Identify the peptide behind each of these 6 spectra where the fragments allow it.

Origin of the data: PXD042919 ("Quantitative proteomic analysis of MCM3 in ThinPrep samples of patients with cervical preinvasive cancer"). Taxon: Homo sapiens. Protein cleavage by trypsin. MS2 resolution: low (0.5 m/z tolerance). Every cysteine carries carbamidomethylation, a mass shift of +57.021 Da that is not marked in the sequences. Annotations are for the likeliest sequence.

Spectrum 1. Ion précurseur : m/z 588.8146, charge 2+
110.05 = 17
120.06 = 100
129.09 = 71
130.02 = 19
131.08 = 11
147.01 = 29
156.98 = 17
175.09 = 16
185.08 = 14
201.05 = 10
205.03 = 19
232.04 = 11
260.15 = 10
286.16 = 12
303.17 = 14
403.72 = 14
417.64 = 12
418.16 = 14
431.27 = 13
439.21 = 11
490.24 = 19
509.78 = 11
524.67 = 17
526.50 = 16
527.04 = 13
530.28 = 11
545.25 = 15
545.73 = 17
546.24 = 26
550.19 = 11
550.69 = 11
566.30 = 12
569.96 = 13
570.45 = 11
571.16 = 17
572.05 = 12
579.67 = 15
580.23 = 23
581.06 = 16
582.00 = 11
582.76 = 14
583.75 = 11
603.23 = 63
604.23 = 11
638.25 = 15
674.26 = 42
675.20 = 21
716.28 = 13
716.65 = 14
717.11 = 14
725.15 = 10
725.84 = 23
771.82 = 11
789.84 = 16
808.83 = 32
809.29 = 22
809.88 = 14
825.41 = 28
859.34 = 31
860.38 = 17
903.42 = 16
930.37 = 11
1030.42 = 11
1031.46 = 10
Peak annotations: nothing assigned
Putative IDs: no peptide assigned

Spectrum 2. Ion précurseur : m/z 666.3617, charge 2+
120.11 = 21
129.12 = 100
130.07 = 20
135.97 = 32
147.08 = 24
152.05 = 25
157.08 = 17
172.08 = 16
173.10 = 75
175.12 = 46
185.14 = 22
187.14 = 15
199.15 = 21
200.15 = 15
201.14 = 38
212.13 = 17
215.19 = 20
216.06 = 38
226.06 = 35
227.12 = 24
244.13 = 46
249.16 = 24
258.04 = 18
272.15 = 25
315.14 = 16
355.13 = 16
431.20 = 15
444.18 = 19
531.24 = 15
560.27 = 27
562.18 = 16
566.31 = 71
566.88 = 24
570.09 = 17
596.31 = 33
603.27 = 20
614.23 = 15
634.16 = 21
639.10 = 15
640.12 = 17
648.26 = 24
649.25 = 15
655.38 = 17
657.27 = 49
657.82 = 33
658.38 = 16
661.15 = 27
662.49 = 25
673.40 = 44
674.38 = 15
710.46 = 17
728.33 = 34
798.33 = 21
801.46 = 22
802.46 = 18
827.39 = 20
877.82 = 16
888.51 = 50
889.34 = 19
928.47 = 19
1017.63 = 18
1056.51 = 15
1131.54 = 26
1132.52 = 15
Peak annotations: 175.12 [y1], 431.20 [y3], 560.27 [y4], 673.40 [y5], 801.46 [y6], 888.51 [y7], 1017.63 [y8], 1131.54 [y9], 566.31 [y9++], 201.14 [b2], 315.14 [b3], 444.18 [b4], 531.24 [b5], 157.08 [y1-H2O], 655.38 [y5-H2O], 173.10 [a2], 657.27 [precursor-H2O++], 674.38 [y5 isotope], 889.34 [y7 isotope], 1132.52 [y9 isotope]
Putative IDs:
1) SLNESKIEIE[+14.0157]R (prob. 80%)
2) SLNESKIE[+14.0157]IER (prob. 5%)
Protein: Desmoplakin (DSP, P15924)

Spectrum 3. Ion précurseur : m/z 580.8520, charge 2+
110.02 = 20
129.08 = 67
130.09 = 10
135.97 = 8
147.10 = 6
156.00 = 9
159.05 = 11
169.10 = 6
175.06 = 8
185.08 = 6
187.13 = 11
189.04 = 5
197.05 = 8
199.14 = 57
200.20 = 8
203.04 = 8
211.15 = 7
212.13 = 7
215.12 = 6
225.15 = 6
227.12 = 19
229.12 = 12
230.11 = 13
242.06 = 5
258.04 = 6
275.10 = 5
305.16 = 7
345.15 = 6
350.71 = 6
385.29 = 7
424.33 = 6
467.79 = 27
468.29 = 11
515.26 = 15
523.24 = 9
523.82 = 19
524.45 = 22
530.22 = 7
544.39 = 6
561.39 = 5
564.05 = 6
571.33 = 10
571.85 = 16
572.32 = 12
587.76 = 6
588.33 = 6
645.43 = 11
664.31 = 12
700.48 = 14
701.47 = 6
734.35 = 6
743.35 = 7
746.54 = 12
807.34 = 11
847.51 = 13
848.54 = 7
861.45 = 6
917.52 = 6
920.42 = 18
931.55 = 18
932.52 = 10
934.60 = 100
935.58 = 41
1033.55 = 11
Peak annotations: 175.06 [y1], 544.39 [y4], 645.43 [y5], 746.54 [y6], 847.51 [y7], 424.33 [y7++], 934.60 [y8], 467.79 [y8++], 524.45 [y9++], 227.12 [b2], 917.52 [y8-NH3], 199.14 [a2], 571.85 [precursor-H2O++], 848.54 [y7 isotope], 935.58 [y8 isotope]
Putative IDs:
1) IISTTTLNK[+14.0157]R (prob. 65%)
2) IISTTTLNKR[+14.0157] (prob. 20%)
Protein: Keratin, type II cytoskeletal 4 (KRT4, P19013)

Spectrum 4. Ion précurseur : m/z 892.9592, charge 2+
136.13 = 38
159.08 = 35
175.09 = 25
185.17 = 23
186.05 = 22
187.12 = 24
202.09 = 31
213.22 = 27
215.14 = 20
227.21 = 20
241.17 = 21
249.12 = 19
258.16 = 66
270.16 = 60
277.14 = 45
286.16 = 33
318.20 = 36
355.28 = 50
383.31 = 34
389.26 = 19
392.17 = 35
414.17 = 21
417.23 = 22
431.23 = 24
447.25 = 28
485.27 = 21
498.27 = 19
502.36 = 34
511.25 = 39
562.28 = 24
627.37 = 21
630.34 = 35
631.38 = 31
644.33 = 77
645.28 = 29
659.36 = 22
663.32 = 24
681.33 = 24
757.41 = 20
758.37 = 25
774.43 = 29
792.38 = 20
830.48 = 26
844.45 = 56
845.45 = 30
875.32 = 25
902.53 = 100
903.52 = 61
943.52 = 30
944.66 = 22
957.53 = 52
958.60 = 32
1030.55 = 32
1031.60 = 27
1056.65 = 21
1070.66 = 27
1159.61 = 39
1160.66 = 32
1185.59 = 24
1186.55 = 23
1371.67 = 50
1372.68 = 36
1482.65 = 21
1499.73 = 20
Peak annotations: 175.09 [y1], 644.33 [y6], 757.41 [y7], 844.45 [y8], 957.53 [y9], 1070.66 [y10], 1185.59 [y11], 1371.67 [y13], 1499.73 [y14], 286.16 [b2], 414.17 [b3], 627.37 [y6-NH3], 1482.65 [y14-NH3], 258.16 [a2], 645.28 [y6 isotope], 845.45 [y8 isotope], 958.60 [y9 isotope], 1186.55 [y11 isotope], 1372.68 [y13 isotope]
Putative IDs:
1) WVQGEDILSLPE[+14.0157]GTAR (prob. 80%)

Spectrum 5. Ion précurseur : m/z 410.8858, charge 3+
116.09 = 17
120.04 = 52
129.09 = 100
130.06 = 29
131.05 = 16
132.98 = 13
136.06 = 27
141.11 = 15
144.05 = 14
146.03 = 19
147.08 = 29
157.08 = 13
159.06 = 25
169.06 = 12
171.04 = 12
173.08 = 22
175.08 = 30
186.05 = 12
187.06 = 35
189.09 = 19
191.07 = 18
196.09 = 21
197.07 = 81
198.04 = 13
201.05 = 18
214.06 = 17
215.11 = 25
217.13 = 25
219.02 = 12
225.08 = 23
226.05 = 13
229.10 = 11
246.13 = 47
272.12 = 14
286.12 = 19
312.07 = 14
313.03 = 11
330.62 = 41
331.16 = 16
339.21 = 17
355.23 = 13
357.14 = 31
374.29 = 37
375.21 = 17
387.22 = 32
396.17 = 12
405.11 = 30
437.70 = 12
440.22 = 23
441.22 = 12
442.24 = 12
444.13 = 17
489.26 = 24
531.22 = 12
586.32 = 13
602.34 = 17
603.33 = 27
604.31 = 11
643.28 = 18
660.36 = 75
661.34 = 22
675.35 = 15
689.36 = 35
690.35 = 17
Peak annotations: 189.09 [y1], 246.13 [y2], 374.29 [y3], 489.26 [y4], 603.33 [y5], 660.36 [y6], 330.62 [y6++], 387.22 [y7++], 437.70 [y8++], 357.14 [b3], 286.12 [b5++], 229.10 [y2-NH3], 225.08 [b2-NH3], 339.21 [b3-H2O], 440.22 [b4-H2O], 405.11 [precursor-H2O+++], 604.31 [y5 isotope], 661.34 [y6 isotope]
Putative IDs:
1) QLDTLGNDKGR[+14.0157] (prob. 75%)
2) QLDTLGNDK[+14.0157]GR (prob. 10%)
Protein: Keratin, type II cytoskeletal 4 (KRT4, P19013)

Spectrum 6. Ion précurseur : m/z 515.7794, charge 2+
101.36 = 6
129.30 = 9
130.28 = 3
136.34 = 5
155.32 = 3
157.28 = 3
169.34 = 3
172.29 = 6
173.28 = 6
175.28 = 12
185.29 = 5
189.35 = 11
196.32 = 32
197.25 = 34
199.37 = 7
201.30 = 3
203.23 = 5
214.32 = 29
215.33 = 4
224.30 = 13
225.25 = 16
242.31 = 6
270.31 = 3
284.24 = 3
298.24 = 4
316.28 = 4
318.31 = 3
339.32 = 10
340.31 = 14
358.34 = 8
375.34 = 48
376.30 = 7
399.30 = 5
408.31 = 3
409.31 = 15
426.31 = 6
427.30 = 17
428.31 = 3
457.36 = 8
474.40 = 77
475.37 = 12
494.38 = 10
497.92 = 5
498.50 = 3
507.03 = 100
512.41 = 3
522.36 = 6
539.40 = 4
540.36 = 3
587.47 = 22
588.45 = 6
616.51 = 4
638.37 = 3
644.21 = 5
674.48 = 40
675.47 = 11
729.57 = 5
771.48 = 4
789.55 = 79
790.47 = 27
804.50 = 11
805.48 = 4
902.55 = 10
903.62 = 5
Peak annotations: 175.28 [y1], 318.31 [y2], 375.34 [y3], 474.40 [y4], 587.47 [y5], 674.48 [y6], 789.55 [y7], 902.55 [y8], 242.31 [b2], 157.28 [y1-H2O], 358.34 [y3-NH3], 457.36 [y4-NH3], 771.48 [y7-H2O], 224.30 [b2-H2O], 225.25 [b2-NH3], 339.32 [b3-H2O], 340.31 [b3-NH3], 426.31 [b4-H2O], 427.30 [b4-NH3], 539.40 [b5-H2O], 638.37 [b6-H2O], 214.32 [a2], 507.03 [precursor-H2O++], 376.30 [y3 isotope], 428.31 [b4-NH3 isotope], 475.37 [y4 isotope], 588.45 [y5 isotope], 675.47 [y6 isotope], 790.47 [y7 isotope], 903.62 [y8 isotope]
Putative IDs:
1) QLDSIVGE[+14.0157]R (prob. 85%)
Explained intensity: 72% | Backbone bonds with an ion: 8 of 8